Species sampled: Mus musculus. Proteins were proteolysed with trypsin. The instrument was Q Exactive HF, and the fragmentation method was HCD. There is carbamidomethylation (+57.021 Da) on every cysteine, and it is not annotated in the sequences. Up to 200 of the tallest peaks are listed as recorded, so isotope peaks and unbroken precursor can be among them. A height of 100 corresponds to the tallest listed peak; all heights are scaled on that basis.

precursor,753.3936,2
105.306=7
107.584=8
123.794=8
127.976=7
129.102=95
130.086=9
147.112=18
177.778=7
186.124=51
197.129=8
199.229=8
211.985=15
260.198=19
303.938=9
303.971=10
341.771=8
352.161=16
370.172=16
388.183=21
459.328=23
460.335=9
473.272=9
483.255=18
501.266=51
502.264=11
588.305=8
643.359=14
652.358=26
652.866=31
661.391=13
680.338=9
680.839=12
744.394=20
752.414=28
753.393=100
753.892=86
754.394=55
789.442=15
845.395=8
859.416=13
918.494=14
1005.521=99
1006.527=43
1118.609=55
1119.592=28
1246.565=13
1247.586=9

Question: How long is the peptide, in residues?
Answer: The peptide is 14 residues long.

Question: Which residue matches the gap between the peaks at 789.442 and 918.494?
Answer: The match is glutamate (E): gap 129.052, residue mass 129.043.

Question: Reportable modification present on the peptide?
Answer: No modification to report.

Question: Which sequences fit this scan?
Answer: SDGKISEQSDAKLK
Match confidence: secure

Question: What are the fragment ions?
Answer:
- 129.102: y1-H2O+
- 130.086: y1-NH3+
- 147.112: y1+
- 186.124: GK internal
- 260.198: y2+
- 370.172: b4-H2O+
- 388.183: b4+
- 459.328: y4+
- 460.335: y4+ iso1
- 473.272: a5+
- 483.255: b5-H2O+
- 501.266: b5+
- 588.305: b6+
- 643.359: y12-H2O++
- 652.358: y12++
- 661.391: y6+
- 680.338: b13++
- 680.839: b13++ iso1
- 744.394: precursor-H2O++
- 753.393: precursor++
- 753.892: precursor++ iso1
- 754.394: precursor++ iso2
- 789.442: y7+
- 845.395: b8+
- 918.494: y8+
- 1005.521: y9+
- 1006.527: y9+ iso1
- 1118.609: y10+

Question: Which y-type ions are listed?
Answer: y1, y2, y4, y6, y7, y8, y9, y10 and y12.